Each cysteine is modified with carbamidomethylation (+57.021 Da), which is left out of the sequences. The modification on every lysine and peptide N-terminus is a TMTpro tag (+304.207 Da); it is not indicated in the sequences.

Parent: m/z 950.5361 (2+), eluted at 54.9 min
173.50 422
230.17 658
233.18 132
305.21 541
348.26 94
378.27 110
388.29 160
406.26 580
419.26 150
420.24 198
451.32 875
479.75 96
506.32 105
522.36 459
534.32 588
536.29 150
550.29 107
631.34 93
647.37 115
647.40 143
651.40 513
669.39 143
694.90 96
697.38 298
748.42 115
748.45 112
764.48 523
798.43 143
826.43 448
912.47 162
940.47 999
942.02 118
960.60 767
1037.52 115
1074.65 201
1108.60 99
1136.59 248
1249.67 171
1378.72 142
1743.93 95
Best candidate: TQYENPVLEAK
Confidence: very high, 99%
Formula: C73[13C]14H140N16[15N]4O26
Matched intensity: 74%
Cleavages seen: 10 of 10
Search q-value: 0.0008
Protein: Membrane-associated guanylate kinase, WW and PDZ domain-containing protein 1 (Magi1, Q4L1J4)
Precursor neutral mass: 1899.058 Da
Order taken from the database: none
Identified fragments:
173.50 422 n/a
230.17 658 n/a
233.18 132 n/a
305.21 541 tag ion
348.26 94 n/a
378.27 110 a1+
388.29 160 n/a
406.26 580 b1+
419.26 150 n/a
420.24 198 n/a
451.32 875 y1+
479.75 96 n/a
506.32 105 a2+
522.36 459 y2+
534.32 588 b2+
536.29 150 n/a
550.29 107 n/a
631.34 93 n/a
647.37 115 n/a
647.40 143 n/a
651.40 513 y3+
669.39 143 a3+
694.90 96 n/a
697.38 298 b3+
748.42 115 n/a
748.45 112 n/a
764.48 523 y4+
798.43 143 a4+
826.43 448 b4+
912.47 162 a5+
940.47 999 b5+
942.02 118 p-NH3++
960.60 767 y6+
1037.52 115 b6+
1074.65 201 y7+
1108.60 99 a7+
1136.59 248 b7+
1249.67 171 b8+
1378.72 142 b9+
1743.93 95 n/a

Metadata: The sample was taken from Rattus norvegicus. Conditions of this sample: material: whole brain. The protein sample was treated with trypsin for digestion. Instrument used: Orbitrap Fusion. Fragmentation used: HCD.